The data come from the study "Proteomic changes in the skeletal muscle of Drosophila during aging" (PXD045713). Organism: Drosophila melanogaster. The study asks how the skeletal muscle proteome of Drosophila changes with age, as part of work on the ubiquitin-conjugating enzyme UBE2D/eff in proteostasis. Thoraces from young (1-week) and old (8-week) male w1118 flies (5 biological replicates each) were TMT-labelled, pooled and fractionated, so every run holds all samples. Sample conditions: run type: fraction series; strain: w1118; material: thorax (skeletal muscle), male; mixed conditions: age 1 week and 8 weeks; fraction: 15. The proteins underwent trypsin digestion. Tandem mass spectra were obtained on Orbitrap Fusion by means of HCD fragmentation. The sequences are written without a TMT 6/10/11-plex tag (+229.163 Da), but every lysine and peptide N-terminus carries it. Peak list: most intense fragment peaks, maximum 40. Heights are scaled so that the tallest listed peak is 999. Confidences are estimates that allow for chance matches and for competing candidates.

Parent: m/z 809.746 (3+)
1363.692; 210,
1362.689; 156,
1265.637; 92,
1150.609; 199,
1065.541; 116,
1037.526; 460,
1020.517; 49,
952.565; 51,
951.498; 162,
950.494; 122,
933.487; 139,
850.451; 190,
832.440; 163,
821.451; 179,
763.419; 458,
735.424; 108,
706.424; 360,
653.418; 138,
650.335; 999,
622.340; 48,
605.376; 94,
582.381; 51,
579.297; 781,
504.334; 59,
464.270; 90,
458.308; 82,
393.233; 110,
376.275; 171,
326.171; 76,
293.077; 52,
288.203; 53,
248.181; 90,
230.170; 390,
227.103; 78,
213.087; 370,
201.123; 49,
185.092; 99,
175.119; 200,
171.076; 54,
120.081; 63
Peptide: YADALSTNPDISEDTFGLLR
Conf.: near certain
Next best: n/a
Modifications: only the fixed ones
Formula: C104[13C]4H168N25[15N]O37
Source protein: LD44824p (vlc, Q7K1T1)
Organism: Drosophila melanogaster
Measured neutral mass: 2426.216 Da
Stretches of unproven order: G17-L18
Fragment matches:
Imm-F	120.081
y1	175.119
internal PD-CO	185.092
internal LS	201.123
internal PD	213.087
tag ion	230.170
y2	288.203
internal PDI	326.171
b1	393.233
y4	458.308
b2	464.270
b3	579.297
y5	605.376
a4	622.340
b4	650.335
y6	706.424
a5	735.424
b5	763.419
y7	821.451
b6-H2O	832.440
b6	850.451
b7-H2O	933.487
y8	950.494
b7	951.498
y9	1037.526
b8	1065.541
y10	1150.609
y11	1265.637
y12	1362.689
y12 isotope	1363.692